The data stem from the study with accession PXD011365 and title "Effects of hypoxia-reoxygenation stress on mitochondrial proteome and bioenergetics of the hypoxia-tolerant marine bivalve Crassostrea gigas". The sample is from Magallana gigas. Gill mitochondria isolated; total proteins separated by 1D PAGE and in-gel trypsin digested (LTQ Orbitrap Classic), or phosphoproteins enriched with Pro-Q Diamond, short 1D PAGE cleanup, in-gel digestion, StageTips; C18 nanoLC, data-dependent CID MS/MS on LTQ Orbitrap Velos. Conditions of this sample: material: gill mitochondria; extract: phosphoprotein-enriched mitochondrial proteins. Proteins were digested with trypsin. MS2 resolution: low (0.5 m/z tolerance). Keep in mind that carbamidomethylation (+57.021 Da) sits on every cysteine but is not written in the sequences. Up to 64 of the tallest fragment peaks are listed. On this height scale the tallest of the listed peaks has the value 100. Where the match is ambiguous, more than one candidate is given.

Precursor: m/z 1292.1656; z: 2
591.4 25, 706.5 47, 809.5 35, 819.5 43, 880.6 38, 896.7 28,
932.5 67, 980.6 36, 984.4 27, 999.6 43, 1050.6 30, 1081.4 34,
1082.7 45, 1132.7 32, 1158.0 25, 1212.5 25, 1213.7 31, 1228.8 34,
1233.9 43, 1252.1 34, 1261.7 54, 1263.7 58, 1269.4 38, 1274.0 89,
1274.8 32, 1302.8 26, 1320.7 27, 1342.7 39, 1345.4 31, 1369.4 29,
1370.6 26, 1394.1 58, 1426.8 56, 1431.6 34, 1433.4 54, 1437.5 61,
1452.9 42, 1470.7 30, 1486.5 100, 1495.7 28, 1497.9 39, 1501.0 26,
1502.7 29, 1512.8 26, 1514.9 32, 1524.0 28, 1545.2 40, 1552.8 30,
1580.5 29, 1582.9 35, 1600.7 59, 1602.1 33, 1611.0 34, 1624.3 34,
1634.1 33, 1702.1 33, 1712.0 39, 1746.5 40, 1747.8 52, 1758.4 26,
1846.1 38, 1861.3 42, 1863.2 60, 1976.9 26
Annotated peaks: y(5) = 591.4; y(6) = 706.5; y(7) = 819.5; y(8) = 932.5; y(10) = 1132.7; y(11) = 1263.7; y(12) = 1426.8; y(13) = 1497.9; y(14) = 1611.0; y(15) = 1712.0; b(12) = 1320.7; b(12)-H2O = 1302.8
Ranked matches:
  TVDWALGETIAYMSLLIDGYPVR (prob. 90%)
Chemical formula: C119H183N27O35S; Calculated monoisotopic mass: 2582.3091 Da; Mass error: +2.9 ppm; Explained intensity: 20%; Backbone bonds with an ion: 10 of 22; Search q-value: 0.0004; Neutral mass: 2582.317 Da